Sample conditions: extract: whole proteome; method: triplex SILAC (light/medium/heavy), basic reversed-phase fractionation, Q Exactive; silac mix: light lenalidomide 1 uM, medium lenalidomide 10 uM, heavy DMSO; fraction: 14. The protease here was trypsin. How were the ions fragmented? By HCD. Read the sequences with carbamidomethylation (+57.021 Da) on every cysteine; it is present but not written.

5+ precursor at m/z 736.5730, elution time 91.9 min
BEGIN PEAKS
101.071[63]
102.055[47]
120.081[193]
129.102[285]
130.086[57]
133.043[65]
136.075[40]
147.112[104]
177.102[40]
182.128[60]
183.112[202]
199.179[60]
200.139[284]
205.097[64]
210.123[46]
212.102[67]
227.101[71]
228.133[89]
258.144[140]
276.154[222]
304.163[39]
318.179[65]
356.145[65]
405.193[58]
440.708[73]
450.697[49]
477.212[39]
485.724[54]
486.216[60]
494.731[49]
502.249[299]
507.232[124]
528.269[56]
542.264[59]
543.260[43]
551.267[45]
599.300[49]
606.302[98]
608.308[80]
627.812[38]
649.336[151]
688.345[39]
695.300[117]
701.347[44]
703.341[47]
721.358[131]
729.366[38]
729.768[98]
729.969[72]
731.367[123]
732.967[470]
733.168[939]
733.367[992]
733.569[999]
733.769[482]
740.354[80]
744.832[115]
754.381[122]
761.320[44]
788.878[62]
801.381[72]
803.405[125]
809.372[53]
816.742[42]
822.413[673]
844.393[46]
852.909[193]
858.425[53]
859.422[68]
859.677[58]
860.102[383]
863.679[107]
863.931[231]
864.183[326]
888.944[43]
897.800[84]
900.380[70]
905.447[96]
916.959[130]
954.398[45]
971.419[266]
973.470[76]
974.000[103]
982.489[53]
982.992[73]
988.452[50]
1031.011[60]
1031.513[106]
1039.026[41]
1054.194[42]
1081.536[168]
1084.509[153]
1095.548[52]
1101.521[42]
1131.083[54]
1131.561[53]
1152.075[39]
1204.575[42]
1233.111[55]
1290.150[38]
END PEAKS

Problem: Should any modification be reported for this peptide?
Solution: Negative.

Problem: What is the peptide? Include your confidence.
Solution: {"QVGNKTECALLGFVTDLKQDYQAVRNEVPEEK": 0.99}

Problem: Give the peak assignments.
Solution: {"147.112": "y1+", "276.154": "y2+", "405.193": "y3+", "502.249": "y4+", "844.393": "y7+", "731.367": "y12++", "788.878": "y13++", "852.909": "y14++", "916.959": "y15++", "649.336": "y16+++", "1031.011": "y17++", "1081.536": "y18++", "721.358": "y18+++", "1131.083": "y19++", "754.381": "y19+++", "803.405": "y20+++", "1233.111": "y21++", "822.413": "y21+++", "860.102": "y22+++", "897.800": "y23+++", "228.133": "b2+", "988.452": "b9+", "494.731": "b9++", "1101.521": "b10+", "551.267": "b10++", "129.102": "y1-H2O+", "130.086": "y1-NH3+", "258.144": "y2-H2O+", "982.489": "y8-H2O+", "210.123": "b2-H2O+", "740.354": "b7-NH3+", "900.380": "b8-NH3+", "450.697": "b8-NH3++", "971.419": "b9-NH3+", "485.724": "b9-H2O++", "486.216": "b9-NH3++", "1084.509": "b10-NH3+", "542.264": "b10-H2O++", "599.300": "b11-NH3++", "627.812": "b12-NH3++", "701.347": "b13-NH3++", "858.425": "b16-H2O++", "101.071": "a1+", "200.139": "a2+", "732.967": "p-H2O^5", "733.168": "p-NH3^5", "177.102": "GF-CO internal", "205.097": "GF internal", "227.101": "PE internal", "304.163": "GFV internal", "318.179": "LGF internal", "356.145": "PEE internal", "102.055": "imm. E", "120.081": "imm. F", "133.043": "imm. C(cam)", "136.075": "imm. Y", "733.367": "p-NH3^5 isotope", "733.569": "p-NH3^5 2nd isotope", "733.769": "p-NH3^5 3rd isotope", "1031.513": "y17++ isotope"}

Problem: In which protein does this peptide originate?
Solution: Plasma membrane calcium-transporting ATPase 4 (ATP2B4, P23634), residues 530 to 561.

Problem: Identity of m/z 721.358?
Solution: The ion at m/z 721.358 is y18+++, corresponding to the last 18 residues (TDLKQDYQAVRNEVPEEK), charge 3+.

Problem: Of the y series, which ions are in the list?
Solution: y1, y2, y3, y4, y7, y12, y13, y14, y15, y16, y17, y18, y19, y20, y21, y22 and y23.

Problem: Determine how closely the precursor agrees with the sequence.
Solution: A theoretical m/z of 736.5745 puts the error at -2.0 ppm.